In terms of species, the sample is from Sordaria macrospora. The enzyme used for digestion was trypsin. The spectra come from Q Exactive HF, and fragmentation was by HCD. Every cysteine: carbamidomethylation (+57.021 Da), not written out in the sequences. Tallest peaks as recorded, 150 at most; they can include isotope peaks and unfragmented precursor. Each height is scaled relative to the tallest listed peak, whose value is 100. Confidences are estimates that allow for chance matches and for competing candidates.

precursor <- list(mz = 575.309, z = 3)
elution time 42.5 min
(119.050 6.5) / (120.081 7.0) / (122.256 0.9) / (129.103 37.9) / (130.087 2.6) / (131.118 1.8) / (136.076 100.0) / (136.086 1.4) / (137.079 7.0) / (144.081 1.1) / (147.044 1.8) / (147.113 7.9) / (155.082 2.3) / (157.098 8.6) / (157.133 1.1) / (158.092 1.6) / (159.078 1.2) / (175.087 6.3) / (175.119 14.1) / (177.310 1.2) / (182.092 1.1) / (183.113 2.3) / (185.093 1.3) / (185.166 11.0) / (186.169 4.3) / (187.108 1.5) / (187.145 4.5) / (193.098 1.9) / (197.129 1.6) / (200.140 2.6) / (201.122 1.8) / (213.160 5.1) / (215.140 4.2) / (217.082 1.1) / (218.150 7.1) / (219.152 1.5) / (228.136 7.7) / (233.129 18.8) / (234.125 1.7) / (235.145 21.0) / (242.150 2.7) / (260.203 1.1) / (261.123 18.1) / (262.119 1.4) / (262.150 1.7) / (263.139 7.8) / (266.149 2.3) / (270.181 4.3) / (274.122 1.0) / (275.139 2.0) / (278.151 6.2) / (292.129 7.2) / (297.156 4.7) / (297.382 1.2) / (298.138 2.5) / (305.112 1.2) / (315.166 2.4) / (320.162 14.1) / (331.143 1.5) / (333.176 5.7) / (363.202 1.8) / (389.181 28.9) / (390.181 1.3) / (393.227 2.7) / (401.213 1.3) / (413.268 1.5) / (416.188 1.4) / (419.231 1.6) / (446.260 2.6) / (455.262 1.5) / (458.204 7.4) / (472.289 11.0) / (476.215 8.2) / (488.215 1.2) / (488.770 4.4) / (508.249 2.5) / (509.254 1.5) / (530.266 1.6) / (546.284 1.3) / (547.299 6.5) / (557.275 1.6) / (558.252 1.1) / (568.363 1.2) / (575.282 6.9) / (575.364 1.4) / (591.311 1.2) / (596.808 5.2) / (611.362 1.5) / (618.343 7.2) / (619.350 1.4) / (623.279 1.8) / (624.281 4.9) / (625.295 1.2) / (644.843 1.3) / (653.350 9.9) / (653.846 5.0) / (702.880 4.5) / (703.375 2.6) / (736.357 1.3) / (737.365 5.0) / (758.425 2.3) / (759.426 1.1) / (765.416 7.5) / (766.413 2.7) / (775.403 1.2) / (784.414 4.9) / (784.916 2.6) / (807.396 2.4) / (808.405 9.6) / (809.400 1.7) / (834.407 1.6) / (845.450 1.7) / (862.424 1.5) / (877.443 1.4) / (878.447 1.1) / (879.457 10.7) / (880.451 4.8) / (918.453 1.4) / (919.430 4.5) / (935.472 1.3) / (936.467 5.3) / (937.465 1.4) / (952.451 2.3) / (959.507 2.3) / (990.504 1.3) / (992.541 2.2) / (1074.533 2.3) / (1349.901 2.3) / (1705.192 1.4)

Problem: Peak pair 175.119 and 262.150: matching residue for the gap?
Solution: Between the peaks lies a gap of 87.031, matching serine (S), for which the residue mass is 87.032.

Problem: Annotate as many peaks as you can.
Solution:
y1+ 175.119
y2+ 262.150
y4+ 472.289
y8++ 488.770
y9++ 546.284
y10++ 596.808
y11++ 653.350
y12++ 702.880
y13++ 784.414
b2+ 157.098
b3+ 320.162
b4+ 419.231
b8+ 862.424
b14++ 775.403
y1-NH3+ 158.092
y4-NH3+ 455.262
y4-NH3++ 228.136
y5-NH3+ 611.362
y6-NH3+ 758.425
y8-NH3+ 959.507
y9-NH3+ 1074.533
y11-NH3++ 644.843
b4-H2O+ 401.213
a2+ 129.103
int(LS-H2O) 183.113
int(VL-CO) 185.166
int(LT-CO) 187.145
int(LT-H2O) 197.129
int(LS) 201.122
int(VL) 213.160
int(LT) 215.140
int(TD) 217.082
int(VY-CO) 235.145
int(VY) 263.139
imm F 120.081
imm Y 136.076
imm Y isotope 137.079
y11++ isotope 653.846
y6-NH3+ isotope 759.426
y13++ isotope 784.916

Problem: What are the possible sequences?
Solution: GVYVLTDNSFRPLSR (prob. 0.99)